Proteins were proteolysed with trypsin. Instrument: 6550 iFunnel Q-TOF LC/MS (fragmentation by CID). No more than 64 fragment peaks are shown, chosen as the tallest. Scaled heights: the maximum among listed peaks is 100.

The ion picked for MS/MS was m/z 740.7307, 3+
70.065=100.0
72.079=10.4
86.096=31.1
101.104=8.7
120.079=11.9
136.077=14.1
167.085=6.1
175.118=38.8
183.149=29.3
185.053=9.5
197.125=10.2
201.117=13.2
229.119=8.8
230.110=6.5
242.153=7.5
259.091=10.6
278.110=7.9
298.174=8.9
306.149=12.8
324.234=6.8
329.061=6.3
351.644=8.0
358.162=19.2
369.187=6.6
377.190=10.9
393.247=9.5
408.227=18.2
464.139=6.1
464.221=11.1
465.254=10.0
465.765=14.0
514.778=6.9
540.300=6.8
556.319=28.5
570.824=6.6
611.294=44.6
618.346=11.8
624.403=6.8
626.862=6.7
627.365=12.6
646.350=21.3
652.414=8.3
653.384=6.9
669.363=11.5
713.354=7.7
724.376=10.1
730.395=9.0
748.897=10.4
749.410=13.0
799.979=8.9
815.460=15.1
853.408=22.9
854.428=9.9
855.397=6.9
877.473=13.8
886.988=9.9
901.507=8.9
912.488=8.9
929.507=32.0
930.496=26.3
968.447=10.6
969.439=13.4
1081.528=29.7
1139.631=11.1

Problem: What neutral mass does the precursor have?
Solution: Taking the proton mass 1.00728 off the m/z and then multiplying by 3 gives 2219.170 Da.

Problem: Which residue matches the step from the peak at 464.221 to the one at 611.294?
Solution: A difference of 147.073 is observed; it matches phenylalanine (F), residue mass 147.068.

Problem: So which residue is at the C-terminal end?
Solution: Residue: arginine (R).

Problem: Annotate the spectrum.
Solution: 70.065: imm. P; 611.294: y5; 175.118: y1; 929.507: b9; 86.096: imm. L/I; 1081.528: y9; 853.408: y7; 646.350: y11 2+; 815.460: b8; 136.077: imm. Y; 306.149: y5 2+; 120.079: imm. F; 1139.631: b11; 464.221: y4; 377.190: y3; 968.447: y8; 72.079: imm. V; 197.125: b2; 724.376: y6; 912.488: y16 2+; 298.174: b3; 901.507: a9; 229.119: internal-ID; 652.414: b7; 278.110: internal-YN; 624.403: a7

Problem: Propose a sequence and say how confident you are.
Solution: VPTVGVVYNPIIDELFSAMR
Probability correct: 0.99

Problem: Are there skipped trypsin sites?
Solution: Zero missed sites.